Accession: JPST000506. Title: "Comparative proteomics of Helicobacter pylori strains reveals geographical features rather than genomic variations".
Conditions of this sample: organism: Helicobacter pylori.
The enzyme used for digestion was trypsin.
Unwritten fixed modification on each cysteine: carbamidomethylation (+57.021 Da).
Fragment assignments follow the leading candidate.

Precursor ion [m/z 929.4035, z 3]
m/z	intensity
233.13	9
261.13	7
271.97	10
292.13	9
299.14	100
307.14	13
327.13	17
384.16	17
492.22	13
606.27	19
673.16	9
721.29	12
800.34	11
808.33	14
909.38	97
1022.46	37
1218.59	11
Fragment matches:
a2	299.14
y9	909.38
y10	1022.46
y6	606.27
b3	384.16
b2	327.13
y8	808.33
y2	307.14
y5	492.22
y7	721.29
Top hit: YYGFMDYGHAVFGANALTSDNGGACK
How sure: 90%
Modified residues: only the fixed ones
Chemical formula: C123H172N32O39S2
Precursor error: -0.5 ppm
Share of listed intensity explained: 84%
Bonds covered: 9 of 25
Precursor neutral mass: 2785.189 Da
Stretches of unproven order: F4-A16, G22-A24, C25-K26